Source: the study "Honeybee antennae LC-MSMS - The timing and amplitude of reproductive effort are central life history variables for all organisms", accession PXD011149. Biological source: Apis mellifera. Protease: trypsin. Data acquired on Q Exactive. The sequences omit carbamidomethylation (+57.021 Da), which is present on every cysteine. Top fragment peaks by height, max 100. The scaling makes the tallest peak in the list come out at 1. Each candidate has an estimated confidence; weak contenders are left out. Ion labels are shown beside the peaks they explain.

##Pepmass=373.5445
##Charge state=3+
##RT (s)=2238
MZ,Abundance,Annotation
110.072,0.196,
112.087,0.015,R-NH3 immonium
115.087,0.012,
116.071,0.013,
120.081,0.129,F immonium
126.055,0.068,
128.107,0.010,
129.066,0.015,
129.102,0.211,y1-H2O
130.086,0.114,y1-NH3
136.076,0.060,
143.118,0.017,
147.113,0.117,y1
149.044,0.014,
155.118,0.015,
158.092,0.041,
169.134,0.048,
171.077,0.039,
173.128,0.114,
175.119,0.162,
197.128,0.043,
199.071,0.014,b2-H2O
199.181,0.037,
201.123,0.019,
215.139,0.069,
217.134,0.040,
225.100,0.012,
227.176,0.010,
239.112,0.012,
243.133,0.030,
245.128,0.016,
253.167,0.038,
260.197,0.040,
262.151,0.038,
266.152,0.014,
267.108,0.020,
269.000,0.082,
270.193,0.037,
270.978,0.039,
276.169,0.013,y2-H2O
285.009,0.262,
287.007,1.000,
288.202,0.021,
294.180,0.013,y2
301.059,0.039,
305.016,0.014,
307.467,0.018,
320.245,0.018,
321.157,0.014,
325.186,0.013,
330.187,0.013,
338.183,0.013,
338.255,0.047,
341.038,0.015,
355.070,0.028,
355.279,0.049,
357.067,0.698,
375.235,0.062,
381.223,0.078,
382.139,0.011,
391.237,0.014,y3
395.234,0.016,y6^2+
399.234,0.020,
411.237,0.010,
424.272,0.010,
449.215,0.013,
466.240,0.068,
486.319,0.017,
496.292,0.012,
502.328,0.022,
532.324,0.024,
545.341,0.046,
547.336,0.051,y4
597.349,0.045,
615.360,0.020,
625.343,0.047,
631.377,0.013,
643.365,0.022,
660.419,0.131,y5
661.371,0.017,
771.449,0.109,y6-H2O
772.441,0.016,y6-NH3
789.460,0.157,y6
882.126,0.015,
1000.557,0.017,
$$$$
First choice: ESIEIRPFK
How sure: confident, 99%
PTMs: none | Elemental formula: C51H83N13O15 | Calculated monoisotopic mass: 1117.6132 Da | Share of listed intensity explained: 21% | Cleavages seen: 6 of 8